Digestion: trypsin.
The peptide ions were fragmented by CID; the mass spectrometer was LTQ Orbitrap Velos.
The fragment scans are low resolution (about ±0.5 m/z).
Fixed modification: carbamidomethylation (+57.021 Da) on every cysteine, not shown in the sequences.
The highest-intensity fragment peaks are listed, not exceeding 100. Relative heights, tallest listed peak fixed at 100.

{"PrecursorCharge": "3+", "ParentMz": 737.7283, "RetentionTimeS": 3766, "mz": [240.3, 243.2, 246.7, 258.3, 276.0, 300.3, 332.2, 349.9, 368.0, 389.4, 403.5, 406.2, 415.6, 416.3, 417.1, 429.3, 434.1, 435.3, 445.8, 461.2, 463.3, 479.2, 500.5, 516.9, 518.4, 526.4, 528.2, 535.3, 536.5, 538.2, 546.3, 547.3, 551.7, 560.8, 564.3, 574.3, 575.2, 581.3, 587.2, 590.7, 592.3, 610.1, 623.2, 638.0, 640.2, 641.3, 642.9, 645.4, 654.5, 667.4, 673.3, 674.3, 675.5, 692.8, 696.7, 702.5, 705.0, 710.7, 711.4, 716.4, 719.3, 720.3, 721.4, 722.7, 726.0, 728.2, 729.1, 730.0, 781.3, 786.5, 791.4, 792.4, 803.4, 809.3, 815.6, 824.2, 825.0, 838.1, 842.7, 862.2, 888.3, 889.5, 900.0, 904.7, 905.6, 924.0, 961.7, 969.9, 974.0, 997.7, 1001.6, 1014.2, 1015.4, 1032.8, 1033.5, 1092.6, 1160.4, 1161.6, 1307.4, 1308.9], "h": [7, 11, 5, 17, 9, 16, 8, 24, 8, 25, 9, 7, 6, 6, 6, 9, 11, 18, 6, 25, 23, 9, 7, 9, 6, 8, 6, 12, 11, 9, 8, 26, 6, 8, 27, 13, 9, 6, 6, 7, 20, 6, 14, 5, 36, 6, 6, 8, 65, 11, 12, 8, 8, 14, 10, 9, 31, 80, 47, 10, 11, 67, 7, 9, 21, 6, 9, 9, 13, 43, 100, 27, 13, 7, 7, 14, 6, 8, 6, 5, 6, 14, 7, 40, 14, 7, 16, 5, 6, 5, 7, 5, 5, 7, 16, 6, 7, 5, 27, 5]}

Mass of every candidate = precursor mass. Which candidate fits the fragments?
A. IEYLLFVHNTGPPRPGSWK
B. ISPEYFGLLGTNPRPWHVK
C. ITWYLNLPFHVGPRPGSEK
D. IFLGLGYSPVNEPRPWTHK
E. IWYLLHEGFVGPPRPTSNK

The answer is ITWYLNLPFHVGPRPGSEK, option C. Series b and y, matched ions: 10 for A, 4 for B, 16 for C, 4 for D and 6 for E.

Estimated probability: 0.99
Identified fragments: 276.0 -> y2, 546.3 -> b4-H2O, 564.3 -> b4, 654.5 -> y12²⁺, 673.3 -> y6, 692.8 -> b11²⁺, 710.7 -> y13²⁺, 791.4 -> b6, 792.4 -> b6+i, 904.7 -> b7, 905.6 -> b7+i, 1001.6 -> b8, 1033.5 -> b18²⁺